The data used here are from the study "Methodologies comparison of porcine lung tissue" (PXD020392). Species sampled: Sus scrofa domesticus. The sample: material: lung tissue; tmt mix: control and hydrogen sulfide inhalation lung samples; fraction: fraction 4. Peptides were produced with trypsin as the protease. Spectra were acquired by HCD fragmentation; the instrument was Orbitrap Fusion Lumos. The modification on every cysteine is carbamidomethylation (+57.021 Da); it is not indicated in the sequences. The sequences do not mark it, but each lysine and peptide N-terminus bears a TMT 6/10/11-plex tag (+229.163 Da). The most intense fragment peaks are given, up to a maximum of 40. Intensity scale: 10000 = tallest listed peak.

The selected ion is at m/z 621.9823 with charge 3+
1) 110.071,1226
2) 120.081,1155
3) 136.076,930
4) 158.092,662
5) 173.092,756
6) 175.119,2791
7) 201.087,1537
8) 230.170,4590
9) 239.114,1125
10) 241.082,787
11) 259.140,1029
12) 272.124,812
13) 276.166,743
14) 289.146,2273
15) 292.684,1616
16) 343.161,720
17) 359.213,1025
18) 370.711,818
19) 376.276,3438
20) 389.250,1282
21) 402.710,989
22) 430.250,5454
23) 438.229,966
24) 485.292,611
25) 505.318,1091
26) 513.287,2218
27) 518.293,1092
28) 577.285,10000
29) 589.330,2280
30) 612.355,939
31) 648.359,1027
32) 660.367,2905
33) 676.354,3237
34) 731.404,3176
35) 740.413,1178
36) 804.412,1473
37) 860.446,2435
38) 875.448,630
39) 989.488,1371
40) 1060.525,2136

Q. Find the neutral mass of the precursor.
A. Evaluating 3 × (m/z − 1.00728) gives 1862.925 Da.

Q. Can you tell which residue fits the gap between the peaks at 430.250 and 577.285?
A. The gap comes to 147.035. The residue that fits is methionine (M) with oxidation, residue mass 147.035.

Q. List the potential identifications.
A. EAM(ox)VQAEEAAAEITR
P(correct): 99%
Alternatives: none

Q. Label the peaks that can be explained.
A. 175.119 y1, 276.166 y2, 389.250 y3, 518.293 y4, 589.330 y5, 660.367 y6, 731.404 y7, 860.446 y8, 989.488 y9, 1060.525 y10, 359.213 b1, 430.250 b2, 577.285 b3, 676.354 b4, 804.412 b5, 875.448 b6, 158.092 y1-NH3, 259.140 y2-NH3, 513.287 b3-CH4SO, 612.355 b4-CH4SO, 740.413 b5-CH4SO, 648.359 a4, 173.092 int AE-CO, 201.087 int AE, 272.124 int EAA, 343.161 int EAAA, 230.170 cleaved tag

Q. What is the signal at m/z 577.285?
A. Assignment for m/z 577.285: b3, i.e. the first 3 residues (EAM), charge 1+.

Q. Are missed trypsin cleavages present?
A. No.

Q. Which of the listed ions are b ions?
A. b1, b2, b3, b4, b5 and b6.

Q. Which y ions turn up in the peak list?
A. y1, y2, y3, y4, y5, y6, y7, y8, y9 and y10.